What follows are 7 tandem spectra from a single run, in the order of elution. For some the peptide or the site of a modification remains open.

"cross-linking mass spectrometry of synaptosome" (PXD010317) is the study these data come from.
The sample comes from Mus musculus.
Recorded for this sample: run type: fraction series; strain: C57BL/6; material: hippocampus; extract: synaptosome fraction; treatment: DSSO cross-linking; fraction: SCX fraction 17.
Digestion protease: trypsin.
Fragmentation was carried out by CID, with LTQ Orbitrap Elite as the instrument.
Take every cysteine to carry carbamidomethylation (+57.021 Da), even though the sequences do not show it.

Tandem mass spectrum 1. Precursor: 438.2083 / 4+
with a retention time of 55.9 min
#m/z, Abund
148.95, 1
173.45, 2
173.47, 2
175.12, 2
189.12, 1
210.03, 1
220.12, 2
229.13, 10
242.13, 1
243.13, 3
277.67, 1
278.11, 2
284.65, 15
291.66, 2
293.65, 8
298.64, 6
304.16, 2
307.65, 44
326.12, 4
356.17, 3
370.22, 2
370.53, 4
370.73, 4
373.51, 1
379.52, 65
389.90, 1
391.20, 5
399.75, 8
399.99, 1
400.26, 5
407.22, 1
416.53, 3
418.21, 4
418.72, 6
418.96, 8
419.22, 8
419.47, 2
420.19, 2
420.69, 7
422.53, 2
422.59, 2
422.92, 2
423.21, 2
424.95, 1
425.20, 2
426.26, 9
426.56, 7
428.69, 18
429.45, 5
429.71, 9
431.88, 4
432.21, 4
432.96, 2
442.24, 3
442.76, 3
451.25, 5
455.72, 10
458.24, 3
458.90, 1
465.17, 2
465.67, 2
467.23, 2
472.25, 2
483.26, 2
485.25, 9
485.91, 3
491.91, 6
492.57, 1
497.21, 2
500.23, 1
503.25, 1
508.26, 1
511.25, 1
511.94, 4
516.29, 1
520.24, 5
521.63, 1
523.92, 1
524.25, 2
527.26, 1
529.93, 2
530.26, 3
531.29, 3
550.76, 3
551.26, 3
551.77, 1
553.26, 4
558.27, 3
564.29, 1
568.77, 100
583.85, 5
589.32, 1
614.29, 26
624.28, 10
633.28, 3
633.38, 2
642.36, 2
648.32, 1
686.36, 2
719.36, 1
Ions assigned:
- y1 +R, 175.12
- y6++, 391.20
- y7++ +E, 455.72
- y8++ +E, 520.24
- y9++ +P, 568.77
- y9+++, 379.52
- y10+++ +E, 422.53
- b5, 485.25
- b5++, 243.13
- b6 +E, 614.29
- b6++, 307.65
- b7++ +P, 356.17
- b8++ +E, 420.69
- y10-H2O++, 624.28
- b5-H2O, 467.23
- b6-H2O++, 298.64
Possible identities:
1. DGRGVEPEEFDRTSR	strong
Explained intensity: 52%
Cleavages seen: 6 of 14
Source protein: PHD finger protein 24 (Phf24, Q80TL4)
Organism: Mus musculus

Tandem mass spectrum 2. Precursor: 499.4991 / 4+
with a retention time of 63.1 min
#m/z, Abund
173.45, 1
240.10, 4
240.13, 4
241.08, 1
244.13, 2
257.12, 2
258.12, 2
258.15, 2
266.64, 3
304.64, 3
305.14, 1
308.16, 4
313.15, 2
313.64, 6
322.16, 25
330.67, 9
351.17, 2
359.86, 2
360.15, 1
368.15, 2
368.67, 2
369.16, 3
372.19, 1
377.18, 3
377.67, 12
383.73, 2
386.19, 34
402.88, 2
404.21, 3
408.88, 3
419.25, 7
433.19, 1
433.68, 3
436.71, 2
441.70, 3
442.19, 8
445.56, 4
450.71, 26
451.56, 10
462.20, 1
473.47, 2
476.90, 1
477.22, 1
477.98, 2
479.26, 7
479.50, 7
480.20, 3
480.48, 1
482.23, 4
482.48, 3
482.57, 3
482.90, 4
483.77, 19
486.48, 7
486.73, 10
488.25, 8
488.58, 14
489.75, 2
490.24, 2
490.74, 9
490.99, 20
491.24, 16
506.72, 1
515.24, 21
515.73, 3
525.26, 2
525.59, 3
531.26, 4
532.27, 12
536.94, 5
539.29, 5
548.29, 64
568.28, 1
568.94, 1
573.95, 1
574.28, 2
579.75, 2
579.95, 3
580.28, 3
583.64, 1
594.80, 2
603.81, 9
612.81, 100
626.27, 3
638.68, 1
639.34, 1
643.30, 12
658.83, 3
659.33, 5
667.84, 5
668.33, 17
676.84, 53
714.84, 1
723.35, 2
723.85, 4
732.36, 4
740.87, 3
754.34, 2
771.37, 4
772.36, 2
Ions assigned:
- y7++, 383.73
- y8++ +A, 419.25
- y9++ +E, 483.77
- y10++ +E, 548.29
- y11++ +E, 612.81
- y11+++, 408.88
- y12++ +Q, 676.84
- y12+++, 451.56
- y13++ +Q, 740.87
- y14+++ +Q, 536.94
- y15+++ +E, 579.95
- b2 +KE, 258.15
- b4 +EQ, 515.24
- b5 +Q, 643.30
- b5++, 322.16
- b6 +Q, 771.37
- b6++, 386.19
- b7++ +E, 450.71
- b9++ +EE, 579.75
- y10-H2O++, 539.29
- y11-H2O++, 603.81
- y12-H2O++, 667.84
- y12-NH3++, 668.33
- y13-NH3++, 732.36
- b2-H2O, 240.13
- b5-NH3, 626.27
- b5-H2O++, 313.15
- b5-NH3++, 313.64
- b6-NH3, 754.34
- b6-H2O++, 377.18
- b6-NH3++, 377.67
- b7-H2O++, 441.70
- b7-NH3++, 442.19
- b8-NH3++, 506.72
- QQ internal, 257.12
- y15+++ iso1, 580.28
Possible identities:
1. KEEQQQEEEAAALVQHK	very strong
Explained intensity: 67%
Cleavages seen: 9 of 16
Source protein: WD repeat-containing protein 91 (Wdr91, Q7TMQ7)
Organism: Mus musculus

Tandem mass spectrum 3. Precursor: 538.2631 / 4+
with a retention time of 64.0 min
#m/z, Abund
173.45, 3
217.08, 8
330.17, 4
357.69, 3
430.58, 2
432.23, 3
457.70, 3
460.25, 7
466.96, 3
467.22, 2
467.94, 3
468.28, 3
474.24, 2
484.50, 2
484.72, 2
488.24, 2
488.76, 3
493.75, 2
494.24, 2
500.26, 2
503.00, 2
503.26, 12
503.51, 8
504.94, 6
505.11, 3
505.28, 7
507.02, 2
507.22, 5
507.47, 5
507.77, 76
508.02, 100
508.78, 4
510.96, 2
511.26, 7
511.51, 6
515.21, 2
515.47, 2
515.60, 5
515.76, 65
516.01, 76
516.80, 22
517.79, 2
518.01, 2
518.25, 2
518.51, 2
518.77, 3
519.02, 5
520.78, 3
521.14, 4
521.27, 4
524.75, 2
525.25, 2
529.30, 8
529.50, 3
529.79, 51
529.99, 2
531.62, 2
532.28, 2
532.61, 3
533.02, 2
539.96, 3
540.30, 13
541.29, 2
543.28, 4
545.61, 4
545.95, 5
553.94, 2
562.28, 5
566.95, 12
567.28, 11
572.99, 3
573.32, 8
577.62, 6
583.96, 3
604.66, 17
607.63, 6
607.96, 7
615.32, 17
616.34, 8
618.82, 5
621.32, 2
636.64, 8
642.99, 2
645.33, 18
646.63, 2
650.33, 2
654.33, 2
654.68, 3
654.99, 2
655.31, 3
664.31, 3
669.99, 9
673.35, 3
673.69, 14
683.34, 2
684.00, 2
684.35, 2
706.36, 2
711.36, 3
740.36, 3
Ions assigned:
- y9++, 488.76
- y10++ +M[Oxidation], 562.28
- y11++ +I, 618.82
- y12++ +E, 683.34
- y13++ +N, 740.36
- y17+++, 669.99
- b8++, 457.70
Possible identities:
1. AANREENEIM[Oxidation]PPDHLNGVK	strong
Explained intensity: 4%
Cleavages seen: 6 of 18
Source protein: 45 kDa calcium-binding protein (Sdf4, Q61112)
Organism: Mus musculus

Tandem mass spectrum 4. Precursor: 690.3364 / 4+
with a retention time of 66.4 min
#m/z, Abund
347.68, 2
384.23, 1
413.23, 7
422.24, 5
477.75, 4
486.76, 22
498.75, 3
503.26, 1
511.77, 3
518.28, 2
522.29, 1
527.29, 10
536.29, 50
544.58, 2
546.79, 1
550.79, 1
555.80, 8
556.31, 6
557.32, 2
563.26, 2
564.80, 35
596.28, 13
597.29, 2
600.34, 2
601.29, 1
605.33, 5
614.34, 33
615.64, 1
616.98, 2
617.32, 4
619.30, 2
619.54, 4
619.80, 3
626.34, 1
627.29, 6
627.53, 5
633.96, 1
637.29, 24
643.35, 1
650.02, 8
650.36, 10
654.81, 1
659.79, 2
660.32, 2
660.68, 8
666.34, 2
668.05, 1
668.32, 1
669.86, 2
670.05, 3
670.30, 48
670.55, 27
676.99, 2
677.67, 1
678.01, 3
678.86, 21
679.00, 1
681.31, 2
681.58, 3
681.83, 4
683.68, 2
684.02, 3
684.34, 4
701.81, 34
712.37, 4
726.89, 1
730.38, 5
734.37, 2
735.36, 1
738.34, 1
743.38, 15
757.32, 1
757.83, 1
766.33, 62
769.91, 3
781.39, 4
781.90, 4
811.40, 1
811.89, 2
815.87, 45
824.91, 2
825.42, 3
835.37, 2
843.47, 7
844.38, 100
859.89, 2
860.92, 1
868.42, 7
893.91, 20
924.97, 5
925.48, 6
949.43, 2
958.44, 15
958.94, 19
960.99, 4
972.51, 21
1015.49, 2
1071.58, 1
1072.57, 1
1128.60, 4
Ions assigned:
- y4, 557.32
- y12++, 637.29
- y13++ +E, 701.81
- y14++ +E, 766.33
- y15++ +V, 815.87
- y16++ +G, 844.38
- y16+++, 563.26
- y17++ +V, 893.91
- y17+++, 596.28
- y18++ +E, 958.44
- y19+++ +I, 676.99
- b3 +RVQ, 384.23
- b6 +TAS, 643.35
- b7 +S, 730.38
- b8 +I, 843.47
- b8++, 422.24
- b9 +E, 972.51
- b9++, 486.76
- b10 +V, 1071.58
- b10++, 536.29
- b11 +G, 1128.60
- b11++, 564.80
- b12++ +V, 614.34
- b13++ +E, 678.86
- b14++ +E, 743.38
- b20++, 1015.49
- y16-H2O++, 835.37
- y18-H2O++, 949.43
- b7-H2O, 712.37
- b8-H2O++, 413.23
- b9-H2O++, 477.75
- b10-H2O++, 527.29
- b11-H2O++, 555.80
- b12-H2O++, 605.33
- b13-H2O++, 669.86
- b14-H2O++, 734.37
- y18++ iso1, 958.94
Possible identities:
1. RVQTASSIEVGVEEPASSDSGDERPR	strong
Explained intensity: 71%
Cleavages seen: 12 of 25
Source protein: Serine/threonine-protein kinase WNK2 (Wnk2, Q3UH66)
Organism: Mus musculus

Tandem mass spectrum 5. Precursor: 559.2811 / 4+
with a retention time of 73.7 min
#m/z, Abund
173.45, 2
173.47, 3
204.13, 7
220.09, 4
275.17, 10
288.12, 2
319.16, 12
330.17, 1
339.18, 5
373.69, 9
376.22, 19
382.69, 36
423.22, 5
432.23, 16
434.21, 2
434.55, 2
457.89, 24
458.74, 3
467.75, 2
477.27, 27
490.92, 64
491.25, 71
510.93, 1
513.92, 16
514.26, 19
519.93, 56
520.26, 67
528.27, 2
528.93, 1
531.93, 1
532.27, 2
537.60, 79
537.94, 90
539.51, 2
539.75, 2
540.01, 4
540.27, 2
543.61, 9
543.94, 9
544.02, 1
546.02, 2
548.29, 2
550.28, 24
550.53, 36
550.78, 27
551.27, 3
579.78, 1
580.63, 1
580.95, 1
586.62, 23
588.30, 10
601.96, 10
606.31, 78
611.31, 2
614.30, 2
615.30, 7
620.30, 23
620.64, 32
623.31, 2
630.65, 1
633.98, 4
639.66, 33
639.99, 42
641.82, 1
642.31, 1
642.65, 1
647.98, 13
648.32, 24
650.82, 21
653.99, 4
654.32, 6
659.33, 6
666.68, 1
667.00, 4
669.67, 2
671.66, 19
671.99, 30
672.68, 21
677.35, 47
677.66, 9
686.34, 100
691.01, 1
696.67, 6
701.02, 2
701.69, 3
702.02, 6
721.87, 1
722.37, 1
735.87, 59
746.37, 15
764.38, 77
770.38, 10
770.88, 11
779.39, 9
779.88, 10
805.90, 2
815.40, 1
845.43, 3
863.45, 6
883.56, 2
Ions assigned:
- y2 +GK, 204.13
- y3 +A, 275.17
- y4 +T, 376.22
- y5 +T, 477.27
- y6 +E, 606.31
- y7 +A, 677.35
- y7++, 339.18
- y8 +S, 764.38
- y8++, 382.69
- y9 +V, 863.45
- y9++, 432.23
- y10++ +A, 467.75
- y17+++, 537.94
- b6, 623.31
- b11++, 579.78
- b12++ +A, 615.30
- b13++ +A, 650.82
- b13+++, 434.21
- b14++ +A, 686.34
- b14+++, 457.89
- b15++ +V, 735.87
- b15+++, 490.92
- b16++ +S, 779.39
- b16+++, 519.93
- b17+++ +A, 543.61
- b18+++ +E, 586.62
- b19+++ +T, 620.30
- b20+++ +T, 653.99
- b21+++ +A, 677.66
- b22+++ +G, 696.67
- y6-H2O, 588.30
- y7-H2O, 659.33
- y7-H2O++, 330.17
- y8-H2O, 746.37
- y8-H2O++, 373.69
- y9-H2O, 845.43
- y9-H2O++, 423.22
- y10-H2O++, 458.74
- b13-H2O++, 641.82
- b16-H2O++, 770.38
- b17-H2O++, 805.90
- SAE internal, 288.12
- b13+++ iso1, 434.55
- b15+++ iso1, 491.25
- b16+++ iso1, 520.26
- b17+++ iso1, 543.94
- b19+++ iso1, 620.64
- b16-H2O++ iso1, 770.88
- b16++ iso1, 779.88
Possible identities:
1. HSDVALPHTEAAAAVSAETTAGK	very strong
Explained intensity: 70%
Cleavages seen: 13 of 22

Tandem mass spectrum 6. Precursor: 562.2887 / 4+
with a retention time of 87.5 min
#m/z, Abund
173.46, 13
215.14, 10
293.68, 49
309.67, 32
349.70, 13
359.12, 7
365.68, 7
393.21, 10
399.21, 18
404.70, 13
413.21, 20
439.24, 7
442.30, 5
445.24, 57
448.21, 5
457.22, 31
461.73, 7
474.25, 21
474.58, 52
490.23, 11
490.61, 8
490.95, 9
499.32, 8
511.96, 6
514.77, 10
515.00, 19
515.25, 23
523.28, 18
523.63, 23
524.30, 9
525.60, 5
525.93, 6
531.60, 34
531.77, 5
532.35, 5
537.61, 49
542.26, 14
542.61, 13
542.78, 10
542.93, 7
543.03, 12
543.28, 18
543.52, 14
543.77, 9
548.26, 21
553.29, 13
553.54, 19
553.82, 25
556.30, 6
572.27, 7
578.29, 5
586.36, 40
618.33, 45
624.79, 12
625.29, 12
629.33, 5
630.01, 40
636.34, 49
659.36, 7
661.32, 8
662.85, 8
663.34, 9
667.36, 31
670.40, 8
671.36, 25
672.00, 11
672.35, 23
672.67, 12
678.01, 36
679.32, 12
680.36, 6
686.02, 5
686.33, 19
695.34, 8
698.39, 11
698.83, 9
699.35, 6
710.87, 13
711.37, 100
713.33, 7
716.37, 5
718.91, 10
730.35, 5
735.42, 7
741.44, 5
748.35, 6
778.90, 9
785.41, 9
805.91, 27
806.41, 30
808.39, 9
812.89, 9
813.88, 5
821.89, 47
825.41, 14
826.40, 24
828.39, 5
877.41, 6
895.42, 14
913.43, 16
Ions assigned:
- y4, 490.23
- y11++, 662.85
- y12++ +P, 711.37
- y12+++, 474.58
- y16+++, 630.01
- b3 +DDQ, 359.12
- b7, 825.41
- b7++, 413.21
- b8++ +P, 461.73
- b16+++, 629.33
- b7-NH3, 808.39
- b7-NH3++, 404.70
- b11-H2O++, 680.36
- y11++ iso1, 663.34
Possible identities:
1. DDQPQKLPWIRPQPGEGER	moderate

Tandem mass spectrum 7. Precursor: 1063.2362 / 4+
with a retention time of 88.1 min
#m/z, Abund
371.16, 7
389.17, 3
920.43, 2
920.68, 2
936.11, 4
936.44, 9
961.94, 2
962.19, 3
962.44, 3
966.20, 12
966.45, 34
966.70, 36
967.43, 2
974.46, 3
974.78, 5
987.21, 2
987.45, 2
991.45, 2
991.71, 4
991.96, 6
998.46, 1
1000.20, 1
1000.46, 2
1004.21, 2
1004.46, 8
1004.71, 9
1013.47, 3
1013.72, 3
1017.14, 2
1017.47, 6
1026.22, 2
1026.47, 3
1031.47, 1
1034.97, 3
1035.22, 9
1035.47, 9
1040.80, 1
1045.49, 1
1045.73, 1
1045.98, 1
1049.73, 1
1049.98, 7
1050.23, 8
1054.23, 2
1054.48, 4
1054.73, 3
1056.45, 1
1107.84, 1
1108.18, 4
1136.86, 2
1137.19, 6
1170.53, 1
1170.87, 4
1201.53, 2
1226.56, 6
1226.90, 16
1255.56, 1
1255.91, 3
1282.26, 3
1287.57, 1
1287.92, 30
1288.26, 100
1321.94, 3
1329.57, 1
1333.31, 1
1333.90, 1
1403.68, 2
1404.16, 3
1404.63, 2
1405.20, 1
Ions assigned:
- y24++, 1403.68
- y24+++, 936.11
- y25+++ +D, 974.46
- y27+++ +GA, 1017.14
- y28+++ +A, 1040.80
- y30+++ +SN, 1107.84
- y31+++ +S, 1136.86
- y32+++ +T, 1170.53
- y34+++ +PA, 1226.56
- y35+++ +S, 1255.56
- y36+++ +P, 1287.92
- y37++++ +T, 991.45
- y39++++ +SS, 1034.97
- b4, 389.17
- b13, 1201.53
- b15 +GA, 1329.57
- b4-H2O, 371.16
- b11-H2O, 998.46
- y24+++ iso1, 936.44
- y25+++ iso1, 974.78
- y37++++ iso1, 991.71
- y37++++ iso2, 991.96
- y27+++ iso1, 1017.47
- y39++++ iso1, 1035.22
- y39++++ iso2, 1035.47
- y30+++ iso1, 1108.18
- y31+++ iso1, 1137.19
- y32+++ iso1, 1170.87
- y34+++ iso1, 1226.90
- y35+++ iso1, 1255.91
- y36+++ iso1, 1288.26
Possible identities:
1. [Acetyl]-ASSTPSPATSSNAGADPNTTNLRPTTYDTWCGVAHGCTRK	strong
Explained intensity: 59%
Cleavages seen: 12 of 39
Source protein: Glutamate decarboxylase 1 (Gad1, P48318)
Organism: Mus musculus